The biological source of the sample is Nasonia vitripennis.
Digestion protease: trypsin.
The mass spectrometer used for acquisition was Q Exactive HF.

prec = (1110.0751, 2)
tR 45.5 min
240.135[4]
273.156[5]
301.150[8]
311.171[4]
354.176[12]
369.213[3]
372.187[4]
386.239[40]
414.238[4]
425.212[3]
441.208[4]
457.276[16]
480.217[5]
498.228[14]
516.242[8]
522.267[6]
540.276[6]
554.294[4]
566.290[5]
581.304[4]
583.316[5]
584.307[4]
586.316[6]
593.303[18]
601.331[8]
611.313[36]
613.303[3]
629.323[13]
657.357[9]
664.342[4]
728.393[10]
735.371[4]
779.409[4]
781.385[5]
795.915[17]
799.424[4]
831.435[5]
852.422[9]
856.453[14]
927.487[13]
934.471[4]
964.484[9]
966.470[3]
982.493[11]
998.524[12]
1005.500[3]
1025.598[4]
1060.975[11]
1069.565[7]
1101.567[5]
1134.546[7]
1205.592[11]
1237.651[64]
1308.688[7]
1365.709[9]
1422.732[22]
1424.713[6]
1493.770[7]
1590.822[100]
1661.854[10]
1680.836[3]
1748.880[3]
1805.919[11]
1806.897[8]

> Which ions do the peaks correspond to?
y4 at 386.239; y5 +A at 457.276; y6 +E at 586.316; y7 +A at 657.357; y8 +A at 728.393; y9 +A at 799.424; y10 +G at 856.453; y11 +A at 927.487; y12 +A at 998.524; y13 +A at 1069.565; y15 +PA at 1237.651; y16 +A at 1308.688; y17 +G at 1365.709; y18 +G at 1422.732; y19 +A at 1493.770; y20 +P at 1590.822; y20(2+) at 795.915; y21 +A at 1661.854; y21(2+) at 831.435; y22 +S at 1748.880; y23 +G at 1805.919; b5 at 414.238; b8 +GSA at 629.323; b13 at 982.493; y4-NH3 at 369.213; b3-H2O at 240.135; b7-H2O at 540.276; b8-H2O at 611.313; b10-H2O at 779.409; b13-H2O at 964.484; a8 at 601.331; parent-NH3(2+) at 1101.567; int. GSGV at 301.150; int. APAA at 311.171; int. PAGGA at 354.176

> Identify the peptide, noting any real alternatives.
IGSGVGSAPAGGAPAAAAGAAAEAPAAK (high)

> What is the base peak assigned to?
m/z: 1590.822 | Ion: y20 | Description: the last 20 residues (PAGGAPAAAAGAAAEAPAAK), charge 1+

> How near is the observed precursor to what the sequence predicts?
theoretical_mz=1110.0744; error=+0.6 ppm.

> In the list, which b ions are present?
b5, b8 and b13.